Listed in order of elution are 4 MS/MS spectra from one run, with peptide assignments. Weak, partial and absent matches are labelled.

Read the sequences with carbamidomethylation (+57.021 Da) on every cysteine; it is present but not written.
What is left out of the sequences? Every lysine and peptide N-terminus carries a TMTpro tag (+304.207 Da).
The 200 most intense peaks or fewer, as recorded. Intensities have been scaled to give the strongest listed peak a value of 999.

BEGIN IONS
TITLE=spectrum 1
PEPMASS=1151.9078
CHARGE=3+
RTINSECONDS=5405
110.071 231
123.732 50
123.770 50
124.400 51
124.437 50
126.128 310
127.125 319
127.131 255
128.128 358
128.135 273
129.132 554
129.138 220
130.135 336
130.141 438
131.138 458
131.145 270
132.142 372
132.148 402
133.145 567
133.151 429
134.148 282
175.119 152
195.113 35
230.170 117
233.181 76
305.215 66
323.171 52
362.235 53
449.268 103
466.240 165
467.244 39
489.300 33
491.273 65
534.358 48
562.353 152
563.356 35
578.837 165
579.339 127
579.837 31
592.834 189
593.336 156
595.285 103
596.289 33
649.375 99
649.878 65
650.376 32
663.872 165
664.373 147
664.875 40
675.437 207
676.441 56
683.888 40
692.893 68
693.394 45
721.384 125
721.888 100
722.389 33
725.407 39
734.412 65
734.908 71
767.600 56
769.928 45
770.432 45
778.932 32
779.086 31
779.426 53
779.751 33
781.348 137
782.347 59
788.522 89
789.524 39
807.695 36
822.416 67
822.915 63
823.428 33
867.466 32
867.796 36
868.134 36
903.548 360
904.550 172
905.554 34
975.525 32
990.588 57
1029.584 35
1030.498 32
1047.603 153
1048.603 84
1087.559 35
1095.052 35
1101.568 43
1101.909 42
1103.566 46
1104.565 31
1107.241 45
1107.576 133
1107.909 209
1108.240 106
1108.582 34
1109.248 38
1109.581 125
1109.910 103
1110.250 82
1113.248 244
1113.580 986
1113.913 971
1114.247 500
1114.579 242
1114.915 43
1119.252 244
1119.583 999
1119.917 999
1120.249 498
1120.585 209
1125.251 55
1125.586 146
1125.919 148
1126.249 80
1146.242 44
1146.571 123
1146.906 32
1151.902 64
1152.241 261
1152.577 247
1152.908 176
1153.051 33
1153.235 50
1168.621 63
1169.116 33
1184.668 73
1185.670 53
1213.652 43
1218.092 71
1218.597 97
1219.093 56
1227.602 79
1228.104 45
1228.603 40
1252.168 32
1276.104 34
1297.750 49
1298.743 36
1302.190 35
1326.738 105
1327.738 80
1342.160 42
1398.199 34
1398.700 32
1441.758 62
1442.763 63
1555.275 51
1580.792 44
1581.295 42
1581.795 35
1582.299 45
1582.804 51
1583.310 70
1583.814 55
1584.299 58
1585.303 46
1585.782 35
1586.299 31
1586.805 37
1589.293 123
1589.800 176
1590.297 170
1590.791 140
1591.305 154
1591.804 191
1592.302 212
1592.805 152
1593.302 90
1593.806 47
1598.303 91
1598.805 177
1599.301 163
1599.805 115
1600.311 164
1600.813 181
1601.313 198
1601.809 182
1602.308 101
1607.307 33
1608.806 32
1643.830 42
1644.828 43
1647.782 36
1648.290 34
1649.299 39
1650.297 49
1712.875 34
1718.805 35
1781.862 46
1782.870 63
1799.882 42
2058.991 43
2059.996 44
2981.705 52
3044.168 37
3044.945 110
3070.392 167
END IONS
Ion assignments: {"110.071": "imm(H)", "126.128": "reporter", "127.125": "reporter", "127.131": "reporter", "128.128": "reporter", "128.135": "reporter", "129.132": "reporter", "129.138": "reporter", "130.135": "reporter", "130.141": "reporter", "131.138": "reporter", "131.145": "reporter", "132.142": "reporter", "132.148": "reporter", "133.145": "reporter", "133.151": "reporter", "134.148": "reporter", "175.119": "y_1", "305.215": "tag ion", "362.235": "b_1", "449.268": "b_2", "466.240": "y_4", "467.244": "y_4 isotope", "534.358": "a_3", "562.353": "b_3", "563.356": "b_3 isotope", "592.834": "b_9++", "593.336": "b_9++ isotope", "595.285": "y_5", "596.289": "y_5 isotope", "649.375": "b_10++", "649.878": "b_10++ isotope", "650.376": "b_10++ 2nd isotope", "663.872": "y_9++", "664.373": "y_9++ isotope", "664.875": "y_9++ 2nd isotope", "675.437": "b_4", "676.441": "b_4 isotope", "683.888": "b_11-H3PO4++", "721.384": "y_10++", "721.888": "y_10++ isotope", "722.389": "y_10++ 2nd isotope", "734.412": "b_12-H3PO4++", "734.908": "b_12-H3PO4++ isotope", "769.928": "b_13-H3PO4++", "770.432": "b_13-H3PO4++ isotope", "781.348": "y_7", "782.347": "y_7 isotope", "788.522": "b_5", "789.524": "b_5 isotope", "822.416": "y_12++", "822.915": "y_12++ isotope", "903.548": "b_6", "904.550": "b_6 isotope", "905.554": "b_6 2nd isotope", "990.588": "b_7", "1029.584": "b_8-H2O", "1047.603": "b_8", "1048.603": "b_8 isotope", "1119.252": "prec-H3PO4+++", "1146.242": "prec-NH3+++", "1146.571": "prec-NH3+++ isotope", "1146.906": "prec-NH3+++ 2nd isotope", "1151.902": "prec+++", "1184.668": "b_9", "1185.670": "b_9 isotope", "1213.652": "y_8", "1297.750": "b_10", "1298.743": "b_10 isotope", "1326.738": "y_9", "1327.738": "y_9 isotope", "1441.758": "y_10", "1442.763": "y_10 isotope", "1643.830": "y_12", "1644.828": "y_12 isotope", "1799.882": "y_14-H2O", "2058.991": "y_17-H3PO4", "2059.996": "y_17-H3PO4 isotope"}
Ranking:
#1 GSIILDSGHLS(ph)TASSSDDLKGEEGSFR [35%]
#2 GSIILDSGHLST(ph)ASSSDDLKGEEGSFR [30%]
#3 GSIILDSGHLSTASS(ph)SDDLKGEEGSFR [20%]
#4 GSIILDSGHLSTAS(ph)SSDDLKGEEGSFR [5%]

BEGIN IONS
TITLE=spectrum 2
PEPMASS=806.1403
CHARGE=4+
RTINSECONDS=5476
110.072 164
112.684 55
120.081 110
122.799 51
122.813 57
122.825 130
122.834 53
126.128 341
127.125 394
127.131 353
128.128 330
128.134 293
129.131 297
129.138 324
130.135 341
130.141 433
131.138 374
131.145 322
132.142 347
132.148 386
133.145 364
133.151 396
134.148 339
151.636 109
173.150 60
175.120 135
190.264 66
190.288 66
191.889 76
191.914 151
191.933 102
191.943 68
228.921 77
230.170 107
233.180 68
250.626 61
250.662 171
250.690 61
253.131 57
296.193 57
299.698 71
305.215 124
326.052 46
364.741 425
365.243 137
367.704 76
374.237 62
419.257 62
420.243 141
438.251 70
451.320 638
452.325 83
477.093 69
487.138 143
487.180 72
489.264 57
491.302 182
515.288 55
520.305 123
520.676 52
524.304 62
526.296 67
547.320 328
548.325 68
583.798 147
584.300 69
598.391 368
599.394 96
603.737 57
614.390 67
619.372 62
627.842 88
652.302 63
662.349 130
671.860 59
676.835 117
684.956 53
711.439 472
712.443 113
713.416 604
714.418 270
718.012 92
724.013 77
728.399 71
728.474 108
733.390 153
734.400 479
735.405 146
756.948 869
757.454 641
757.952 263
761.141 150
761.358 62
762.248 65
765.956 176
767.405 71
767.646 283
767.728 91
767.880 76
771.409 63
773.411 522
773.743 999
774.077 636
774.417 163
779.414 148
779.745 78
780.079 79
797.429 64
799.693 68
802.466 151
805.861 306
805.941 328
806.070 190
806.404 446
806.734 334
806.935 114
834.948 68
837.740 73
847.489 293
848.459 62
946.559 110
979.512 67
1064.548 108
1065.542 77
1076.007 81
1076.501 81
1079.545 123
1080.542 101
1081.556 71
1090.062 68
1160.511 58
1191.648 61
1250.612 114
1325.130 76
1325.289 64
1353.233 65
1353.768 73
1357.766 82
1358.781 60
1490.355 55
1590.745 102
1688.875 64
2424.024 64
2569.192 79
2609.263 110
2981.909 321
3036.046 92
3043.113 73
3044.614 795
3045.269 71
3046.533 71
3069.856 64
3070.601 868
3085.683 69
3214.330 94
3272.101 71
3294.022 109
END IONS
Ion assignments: {"110.072": "imm(H)", "120.081": "imm(F)", "126.128": "reporter", "127.125": "reporter", "127.131": "reporter", "128.128": "reporter", "128.134": "reporter", "129.131": "reporter", "129.138": "reporter", "130.135": "reporter", "130.141": "reporter", "131.138": "reporter", "131.145": "reporter", "132.142": "reporter", "132.148": "reporter", "133.145": "reporter", "133.151": "reporter", "134.148": "reporter", "299.698": "y_2++", "305.215": "tag ion", "419.257": "b_1", "451.320": "y_1", "452.325": "y_1 isotope", "520.305": "b_2", "598.391": "y_2", "599.394": "y_2 isotope", "619.372": "b_3", "713.416": "y_3", "714.418": "y_3 isotope", "734.400": "b_4", "735.405": "b_4 isotope", "771.409": "b_11-NH3++", "847.489": "b_5", "946.559": "b_6"}
Ranking:
#1 NTVDLVTTCHIHS(ph)SSDDEIDFK [30%]
#2 NTVDLVTTCHIHSS(ph)SDDEIDFK [25%]
#3 NTVDLVTTCHIHSSS(ph)DDEIDFK [20%]
#4 NTVDLVTT(ph)CHIHSSSDDEIDFK [10%]

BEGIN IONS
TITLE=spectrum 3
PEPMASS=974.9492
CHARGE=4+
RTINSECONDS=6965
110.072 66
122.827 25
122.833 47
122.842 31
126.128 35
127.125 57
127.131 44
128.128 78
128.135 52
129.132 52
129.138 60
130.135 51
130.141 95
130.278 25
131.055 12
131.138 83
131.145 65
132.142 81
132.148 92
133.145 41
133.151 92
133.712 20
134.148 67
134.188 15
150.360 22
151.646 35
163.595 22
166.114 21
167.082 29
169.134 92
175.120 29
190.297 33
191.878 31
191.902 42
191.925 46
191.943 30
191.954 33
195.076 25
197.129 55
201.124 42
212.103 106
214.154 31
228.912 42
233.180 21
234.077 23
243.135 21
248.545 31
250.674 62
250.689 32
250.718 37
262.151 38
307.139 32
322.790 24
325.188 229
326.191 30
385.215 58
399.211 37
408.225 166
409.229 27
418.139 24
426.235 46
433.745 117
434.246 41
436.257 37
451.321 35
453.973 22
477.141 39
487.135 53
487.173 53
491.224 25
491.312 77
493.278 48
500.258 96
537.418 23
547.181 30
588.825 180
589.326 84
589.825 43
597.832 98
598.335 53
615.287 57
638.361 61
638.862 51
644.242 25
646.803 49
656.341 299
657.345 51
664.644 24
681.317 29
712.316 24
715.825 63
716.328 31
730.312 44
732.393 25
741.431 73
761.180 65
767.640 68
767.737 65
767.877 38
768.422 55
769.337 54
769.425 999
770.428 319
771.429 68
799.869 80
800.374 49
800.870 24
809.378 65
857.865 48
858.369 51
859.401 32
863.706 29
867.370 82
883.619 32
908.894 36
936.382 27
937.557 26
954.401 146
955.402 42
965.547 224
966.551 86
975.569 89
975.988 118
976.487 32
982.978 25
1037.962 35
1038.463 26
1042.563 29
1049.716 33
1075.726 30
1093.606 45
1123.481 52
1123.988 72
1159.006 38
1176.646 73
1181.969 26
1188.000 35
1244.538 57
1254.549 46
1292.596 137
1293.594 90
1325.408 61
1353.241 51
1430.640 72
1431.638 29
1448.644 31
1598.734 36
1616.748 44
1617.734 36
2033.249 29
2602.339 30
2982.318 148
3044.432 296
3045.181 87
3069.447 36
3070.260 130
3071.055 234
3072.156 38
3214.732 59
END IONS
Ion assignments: {"110.072": "imm(H)", "126.128": "reporter", "127.125": "reporter", "127.131": "reporter", "128.128": "reporter", "128.135": "reporter", "129.132": "reporter", "129.138": "reporter", "130.135": "reporter", "130.141": "reporter", "131.138": "reporter", "131.145": "reporter", "132.142": "reporter", "132.148": "reporter", "133.145": "reporter", "133.151": "reporter", "134.148": "reporter", "175.120": "y_1", "262.151": "y_2", "325.188": "internal PVQ", "326.191": "internal PVQ isotope", "399.211": "y_3", "418.139": "internal GDNM", "426.235": "internal PVQT", "436.257": "b_1", "493.278": "b_2", "500.258": "y_4", "615.287": "y_5", "646.803": "y_11++", "656.341": "b_3", "657.345": "b_3 isotope", "681.317": "y_12-H3PO4++", "730.312": "y_6", "741.431": "a_4", "769.425": "b_4", "770.428": "b_4 isotope", "771.429": "b_4 2nd isotope", "857.865": "y_15++", "858.369": "y_15++ isotope", "859.401": "y_16-H3PO4++", "867.370": "y_7", "937.557": "a_6", "954.401": "y_8", "955.402": "y_8 isotope", "965.547": "b_6", "966.551": "b_6 isotope", "1093.606": "b_7", "1176.646": "b_8-H2O", "1292.596": "y_11", "1293.594": "y_11 isotope", "1448.644": "y_13-H3PO4", "1616.748": "y_15-H3PO4"}
Ranking:
#1 MGYLPVQTVLEGDNMETPASS(ph)PQLSHDDTHSR [98%]
Elemental formula: C155[13C]7H256N43[15N]2O60PS2 | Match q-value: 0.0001

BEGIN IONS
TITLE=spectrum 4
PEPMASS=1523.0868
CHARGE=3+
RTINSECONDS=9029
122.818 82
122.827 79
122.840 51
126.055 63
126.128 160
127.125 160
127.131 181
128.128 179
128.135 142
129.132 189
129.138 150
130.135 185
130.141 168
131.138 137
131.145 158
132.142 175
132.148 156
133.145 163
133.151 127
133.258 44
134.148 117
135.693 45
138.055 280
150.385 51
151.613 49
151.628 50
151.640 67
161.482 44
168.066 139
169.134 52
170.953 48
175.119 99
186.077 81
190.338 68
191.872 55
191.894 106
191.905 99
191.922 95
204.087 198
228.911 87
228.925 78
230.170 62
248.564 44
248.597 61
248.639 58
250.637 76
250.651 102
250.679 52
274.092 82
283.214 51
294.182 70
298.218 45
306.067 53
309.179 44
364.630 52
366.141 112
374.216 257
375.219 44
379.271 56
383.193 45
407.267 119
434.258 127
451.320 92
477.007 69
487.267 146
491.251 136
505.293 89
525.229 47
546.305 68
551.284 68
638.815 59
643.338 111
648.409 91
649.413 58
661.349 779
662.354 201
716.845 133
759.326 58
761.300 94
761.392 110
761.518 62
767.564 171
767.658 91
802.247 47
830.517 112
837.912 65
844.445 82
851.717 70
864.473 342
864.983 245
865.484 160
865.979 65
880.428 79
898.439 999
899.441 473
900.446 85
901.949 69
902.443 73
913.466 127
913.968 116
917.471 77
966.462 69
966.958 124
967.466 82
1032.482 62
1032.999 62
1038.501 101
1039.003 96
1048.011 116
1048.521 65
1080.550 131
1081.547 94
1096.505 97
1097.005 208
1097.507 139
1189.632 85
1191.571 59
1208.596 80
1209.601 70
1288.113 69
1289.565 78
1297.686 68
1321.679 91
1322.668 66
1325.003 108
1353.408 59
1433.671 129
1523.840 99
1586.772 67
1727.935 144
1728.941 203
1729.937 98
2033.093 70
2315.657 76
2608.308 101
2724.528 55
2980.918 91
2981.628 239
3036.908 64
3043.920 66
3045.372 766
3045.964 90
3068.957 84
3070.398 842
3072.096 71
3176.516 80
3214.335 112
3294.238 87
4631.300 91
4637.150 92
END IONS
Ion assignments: {"126.128": "reporter", "127.125": "reporter", "127.131": "reporter", "128.128": "reporter", "128.135": "reporter", "129.132": "reporter", "129.138": "reporter", "130.135": "reporter", "130.141": "reporter", "131.138": "reporter", "131.145": "reporter", "132.142": "reporter", "132.148": "reporter", "133.145": "reporter", "133.151": "reporter", "134.148": "reporter", "175.119": "y_1", "294.182": "internal PPV", "374.216": "y_4", "375.219": "y_4 isotope", "383.193": "internal PVEG", "407.267": "internal PPVL", "434.258": "b_1", "505.293": "b_2", "525.229": "internal PPNTD", "546.305": "internal PPTHI", "551.284": "internal PVEGPA", "648.409": "internal PPVLIQ", "649.413": "internal PPVLIQ isotope", "661.349": "b_4-H3PO4", "662.354": "b_4-H3PO4 isotope", "716.845": "b_10++", "759.326": "b_4", "864.473": "y_17-H3PO4++", "880.428": "y_9-H2O", "898.439": "y_9", "899.441": "y_9 isotope", "900.446": "y_9 2nd isotope", "913.466": "y_17++", "913.968": "y_17++ isotope", "917.471": "b_14-H3PO4++", "966.462": "b_14++", "966.958": "b_14++ isotope", "967.466": "b_14++ 2nd isotope", "1080.550": "y_11-H3PO4", "1081.547": "y_11-H3PO4 isotope", "1096.505": "b_16++", "1097.005": "b_16++ isotope", "1097.507": "b_16++ 2nd isotope", "1208.596": "y_12-H3PO4", "1209.601": "y_12-H3PO4 isotope", "1289.565": "y_12-NH3", "1321.679": "y_13-H3PO4", "1727.935": "y_17-H3PO4", "1728.941": "y_17-H3PO4 isotope", "1729.937": "y_17-H3PO4 2nd isotope"}
Ranking:
#1 EASS(ph)PPTHIQLQEEMEPVEGPAPPVLIQLS(ph)PPNTDAGAR [70%]
#2 EAS(ph)SPPTHIQLQEEMEPVEGPAPPVLIQLS(ph)PPNTDAGAR [15%]

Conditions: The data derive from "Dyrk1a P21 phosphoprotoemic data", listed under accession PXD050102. The sample originates from Mus musculus. Recorded for this sample: material: whole brain; time: postnatal day 21; extract: phosphopeptide immunoaffinity enrichment. Proteolysis: trypsin. The peptide ions were fragmented by HCD; the mass spectrometer was Orbitrap Fusion.